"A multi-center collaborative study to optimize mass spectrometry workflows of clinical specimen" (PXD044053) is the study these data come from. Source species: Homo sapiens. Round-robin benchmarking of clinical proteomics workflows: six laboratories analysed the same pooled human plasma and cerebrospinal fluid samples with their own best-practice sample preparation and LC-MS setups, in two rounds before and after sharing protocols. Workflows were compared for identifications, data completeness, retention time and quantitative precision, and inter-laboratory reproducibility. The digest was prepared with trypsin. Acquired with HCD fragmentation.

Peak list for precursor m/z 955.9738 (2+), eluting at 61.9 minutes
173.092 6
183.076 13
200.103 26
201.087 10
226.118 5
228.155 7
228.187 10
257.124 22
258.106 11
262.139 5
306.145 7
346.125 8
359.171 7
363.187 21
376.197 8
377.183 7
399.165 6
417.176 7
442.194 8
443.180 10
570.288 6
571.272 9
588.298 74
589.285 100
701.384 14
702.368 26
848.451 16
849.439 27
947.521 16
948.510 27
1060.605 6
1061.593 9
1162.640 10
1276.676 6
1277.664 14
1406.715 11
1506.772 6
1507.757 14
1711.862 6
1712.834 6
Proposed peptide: AQGFTEDTIVFLPQ[Deamidated]TDK
Confidence: likely, 75%
Runners-up: -
Observed mass: 1909.933 Da
Assigned peaks: 589.29 y5 | 948.51 y8 | 849.44 y7 | 702.37 y6 | 200.10 b2 | 257.12 b3 | 363.19 y3 | 1507.76 y13 | 1277.66 y11 | 183.08 b2-NH3 | 1406.72 y12 | 1162.64 y10 | 443.18 int PQ[Deamidated]TD | 1061.59 y9 | 571.27 y5-H2O | 346.13 int TED | 306.15 int GFT | 1711.86 y15 | 262.14 y2